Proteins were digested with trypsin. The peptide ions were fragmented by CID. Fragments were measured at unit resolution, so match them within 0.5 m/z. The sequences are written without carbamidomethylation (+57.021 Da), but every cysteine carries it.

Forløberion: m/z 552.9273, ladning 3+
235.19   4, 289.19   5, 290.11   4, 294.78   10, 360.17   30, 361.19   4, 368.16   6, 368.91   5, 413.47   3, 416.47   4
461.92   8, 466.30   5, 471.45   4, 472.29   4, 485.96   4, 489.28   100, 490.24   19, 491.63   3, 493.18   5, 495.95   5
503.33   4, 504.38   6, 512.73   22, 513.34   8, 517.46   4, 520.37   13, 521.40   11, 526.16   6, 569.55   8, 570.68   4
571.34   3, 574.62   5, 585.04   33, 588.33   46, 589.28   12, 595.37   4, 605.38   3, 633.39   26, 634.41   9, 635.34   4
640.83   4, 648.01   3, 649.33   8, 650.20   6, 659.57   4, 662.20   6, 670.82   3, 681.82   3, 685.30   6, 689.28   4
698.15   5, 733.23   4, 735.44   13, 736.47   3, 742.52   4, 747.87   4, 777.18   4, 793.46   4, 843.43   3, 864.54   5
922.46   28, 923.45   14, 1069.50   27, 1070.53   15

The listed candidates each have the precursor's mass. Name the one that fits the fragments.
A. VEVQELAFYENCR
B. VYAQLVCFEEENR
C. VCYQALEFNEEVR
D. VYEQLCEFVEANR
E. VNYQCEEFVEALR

D, sequence VYEQLCEFVEANR.

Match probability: 0.99
Marked peaks: a(2) 235.19, y(2) 289.19, y(5) 2+ 294.78, y(3) 360.17, y(3) isotope 361.19, b(7) 2+ 461.92, y(4)-NH3 472.29, y(4) 489.28, y(4) isotope 490.24, y(8) 2+ 512.73, b(4) 520.37, y(5)-NH3 571.34, b(9) 2+ 585.04, y(5) 588.33, y(5) isotope 589.28, a(5) 605.38, b(5) or y(10) 2+ 633.39, b(10) 2+ 649.33, y(6) 735.44, y(6) isotope 736.47, b(6) 793.46, y(7) 864.54, b(7) 922.46, b(7) isotope 923.45, b(8) 1069.50, b(8) isotope 1070.53